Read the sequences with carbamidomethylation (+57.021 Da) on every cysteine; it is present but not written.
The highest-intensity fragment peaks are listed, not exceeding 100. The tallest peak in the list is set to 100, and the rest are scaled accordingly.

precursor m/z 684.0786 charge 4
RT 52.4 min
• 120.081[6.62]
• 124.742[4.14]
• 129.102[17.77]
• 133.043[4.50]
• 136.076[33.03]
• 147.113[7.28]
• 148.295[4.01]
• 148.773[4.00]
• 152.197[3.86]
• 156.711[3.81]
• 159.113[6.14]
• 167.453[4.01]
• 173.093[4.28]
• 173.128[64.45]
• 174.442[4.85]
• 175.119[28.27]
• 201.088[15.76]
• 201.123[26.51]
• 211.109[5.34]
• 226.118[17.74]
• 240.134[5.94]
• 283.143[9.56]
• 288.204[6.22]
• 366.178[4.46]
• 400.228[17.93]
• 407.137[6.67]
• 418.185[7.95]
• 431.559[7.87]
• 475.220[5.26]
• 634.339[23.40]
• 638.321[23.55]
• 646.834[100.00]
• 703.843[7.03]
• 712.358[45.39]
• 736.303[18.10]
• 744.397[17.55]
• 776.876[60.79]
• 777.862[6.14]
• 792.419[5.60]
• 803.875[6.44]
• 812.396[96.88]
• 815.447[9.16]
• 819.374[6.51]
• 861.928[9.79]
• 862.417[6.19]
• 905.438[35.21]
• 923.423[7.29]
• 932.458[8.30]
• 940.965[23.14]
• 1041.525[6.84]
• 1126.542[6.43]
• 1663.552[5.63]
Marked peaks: 175.119 is y1 +R; 400.228 is y3 +PQ; 634.339 is y5 +PH; 646.834 is y10 2+; 431.559 is y10 3+; 712.358 is y11 2+ +M; 776.876 is y12 2+ +E; 812.396 is y13 2+ +A; 861.928 is y14 2+ +V; 905.438 is y15 2+ +S; 940.965 is y16 2+ +A; 201.123 is b2 +LS; 638.321 is y10-NH3 2+; 703.843 is y11-NH3 2+; 803.875 is y13-NH3 2+; 932.458 is y16-NH3 2+; 736.303 is b6-H2O; 173.128 is a2; 173.093 is int. AE-CO; 201.088 is int. AE; 226.118 is int. PQ; 133.043 is imm C(cam); 136.076 is imm Y
Peptide candidates: {"LSECYTVASVAEMPQNYRPHPQR": "confident, 99%"}
Mods: only the fixed ones
Calculated mass: 2732.2799 Da
Error: +2.0 ppm
Matched intensity: 78%
Backbone bonds with an ion: 11 of 22
Protein: E3 ubiquitin/ISG15 ligase TRIM25 (TRIM25, Q14258)
Location: 472-494
Measured neutral mass: 2732.285 Da
Residues whose order the peaks leave open: L1-S2, E3-V7, P14-R18, P19-H20, P21-Q22

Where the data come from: In terms of species, the sample is from Homo sapiens. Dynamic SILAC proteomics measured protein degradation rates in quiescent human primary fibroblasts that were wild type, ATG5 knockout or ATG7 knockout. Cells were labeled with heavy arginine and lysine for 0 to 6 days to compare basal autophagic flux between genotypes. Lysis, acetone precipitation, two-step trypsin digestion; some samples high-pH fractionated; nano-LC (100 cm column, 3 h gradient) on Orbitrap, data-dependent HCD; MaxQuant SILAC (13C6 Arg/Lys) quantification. The sample: strain: HCA2-hTert; material: primary fibroblasts; genotype: ATG5 knockout; treatment: heavy SILAC labeling (13C6 Arg, 13C6 Lys); time: 0 days of labeling; medium: SILAC MEM with 15% dialyzed FBS; setting: confluent quiescent culture. Tandem mass spectra were obtained by HCD.